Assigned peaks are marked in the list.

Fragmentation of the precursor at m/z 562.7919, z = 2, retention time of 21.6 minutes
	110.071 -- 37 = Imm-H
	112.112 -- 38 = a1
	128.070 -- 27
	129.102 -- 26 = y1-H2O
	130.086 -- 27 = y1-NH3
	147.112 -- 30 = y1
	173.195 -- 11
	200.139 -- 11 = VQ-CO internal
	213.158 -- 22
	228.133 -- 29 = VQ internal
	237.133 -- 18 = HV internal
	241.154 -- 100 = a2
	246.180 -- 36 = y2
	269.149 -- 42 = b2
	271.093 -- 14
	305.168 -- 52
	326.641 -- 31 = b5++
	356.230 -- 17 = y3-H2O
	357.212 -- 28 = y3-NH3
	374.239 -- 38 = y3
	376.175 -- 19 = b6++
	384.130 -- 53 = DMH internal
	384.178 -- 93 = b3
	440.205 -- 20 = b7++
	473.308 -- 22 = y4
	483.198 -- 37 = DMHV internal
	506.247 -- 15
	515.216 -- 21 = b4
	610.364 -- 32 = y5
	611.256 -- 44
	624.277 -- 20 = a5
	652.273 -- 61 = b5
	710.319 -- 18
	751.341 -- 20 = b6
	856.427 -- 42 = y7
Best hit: (+26)-IEDMHVQVK (prob. 85%)
Modifications: an acetaldehyde adduct on the N-terminus; Calculated monoisotopic mass: 1123.5696 Da; Bonds covered: 7 of 8; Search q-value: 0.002; Neutral mass: 1123.569 Da; Order taken from the database: I1-E2

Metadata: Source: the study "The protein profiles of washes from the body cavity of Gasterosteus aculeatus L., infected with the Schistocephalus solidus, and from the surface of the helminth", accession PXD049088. The study covers Gasterosteus aculeatus and Schistocephalus solidus. Recorded for this sample: setting: wild-caught, freshwater lake. The peptides come from proteins digested with trypsin. What were the spectra measured on? Q Exactive HF-X.